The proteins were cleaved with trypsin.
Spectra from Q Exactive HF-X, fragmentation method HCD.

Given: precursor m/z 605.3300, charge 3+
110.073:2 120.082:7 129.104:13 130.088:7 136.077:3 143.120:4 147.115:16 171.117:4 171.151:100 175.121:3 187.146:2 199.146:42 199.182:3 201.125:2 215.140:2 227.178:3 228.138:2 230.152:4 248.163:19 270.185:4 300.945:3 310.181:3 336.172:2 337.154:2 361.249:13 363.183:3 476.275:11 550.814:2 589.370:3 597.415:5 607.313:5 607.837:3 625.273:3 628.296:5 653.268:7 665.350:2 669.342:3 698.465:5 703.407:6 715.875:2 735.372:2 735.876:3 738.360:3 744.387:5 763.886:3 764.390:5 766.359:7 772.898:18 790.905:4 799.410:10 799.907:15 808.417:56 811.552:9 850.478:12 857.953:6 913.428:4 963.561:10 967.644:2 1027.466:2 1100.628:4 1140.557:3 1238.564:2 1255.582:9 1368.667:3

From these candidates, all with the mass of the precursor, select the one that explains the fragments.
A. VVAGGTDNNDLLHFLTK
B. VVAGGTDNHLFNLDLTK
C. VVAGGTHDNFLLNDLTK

B

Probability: 0.99
Assignments: 110.073 H immonium, 120.082 F immonium, 129.104 y(1)-H2O, 130.088 y(1)-NH3, 143.120 internal VA-CO, 147.115 y(1), 171.117 internal VA, 171.151 a(2), 187.146 internal LT-CO, 199.146 b(2), 215.140 internal LT, 228.138 internal NL, 230.152 y(2)-H2O, 248.163 y(2), 270.185 b(3), 361.249 y(3), 476.275 y(4), 550.814 y(9)++, 607.837 y(10)++, 665.350 y(11)++, 703.407 y(6), 715.875 y(12)++, 735.876 y(13)-NH3++, 744.387 y(13)++, 763.886 y(14)-H2O++, 764.390 y(14)-NH3++, 772.898 y(14)++, 799.410 y(15)-H2O++, 799.907 y(15)-NH3++, 808.417 y(15)++, 850.478 y(7), 857.953 y(16)++, 963.561 y(8), 1100.628 y(9)
Likely interfering peptide: ENGVLTPIIVR, 2+, precursor 605.87. Ions: 175.121 y(1), 597.415 y(5), 698.465 y(6), 811.552 y(7), 967.644 y(9)